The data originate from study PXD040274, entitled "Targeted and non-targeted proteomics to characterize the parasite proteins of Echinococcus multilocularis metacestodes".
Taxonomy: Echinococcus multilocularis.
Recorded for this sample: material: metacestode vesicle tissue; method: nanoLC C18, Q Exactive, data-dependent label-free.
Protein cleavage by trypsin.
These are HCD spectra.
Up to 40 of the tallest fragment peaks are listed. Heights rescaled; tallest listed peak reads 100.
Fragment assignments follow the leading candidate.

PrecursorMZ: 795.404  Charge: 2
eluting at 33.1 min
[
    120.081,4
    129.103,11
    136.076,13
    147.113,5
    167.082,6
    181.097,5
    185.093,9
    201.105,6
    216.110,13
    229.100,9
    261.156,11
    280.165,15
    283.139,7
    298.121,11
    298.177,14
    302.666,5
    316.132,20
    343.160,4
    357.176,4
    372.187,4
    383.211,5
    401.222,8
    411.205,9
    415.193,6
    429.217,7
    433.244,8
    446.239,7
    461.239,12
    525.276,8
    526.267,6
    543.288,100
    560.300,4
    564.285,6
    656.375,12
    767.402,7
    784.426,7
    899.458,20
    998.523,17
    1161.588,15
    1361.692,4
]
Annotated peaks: 147.113 y1 +K | 261.156 y3 +GG | 446.239 y5 +GQ | 543.288 y6 +P | 656.375 y7 +L | 784.426 y8 +Q | 899.458 y9 +D | 998.523 y10 +V | 1161.588 y11 +Y | 1361.692 y13 +SL | 229.100 b2 +MP | 316.132 b3 +S | 429.217 b4 +L | 129.103 y1-H2O | 372.187 y4-NH3 | 526.267 y6-NH3 | 767.402 y8-NH3 | 298.121 b3-H2O | 411.205 b4-H2O | 201.105 a2 | 401.222 a4 | 167.082 int. PS-H2O | 185.093 int. PS | 280.165 int. PSL-H2O | 283.139 int. PGQ | 298.177 int. PSL | 343.160 int. VDQ | 357.176 int. DQL | 461.239 int. PSLY | 136.076 imm(Y)
Likeliest peptide: MPSLYVDQLPGQGGK 99%
Modified residues: none
Calculated monoisotopic mass: 1588.7919 Da
Explained intensity: 85%
Cleavages seen: 11 of 14
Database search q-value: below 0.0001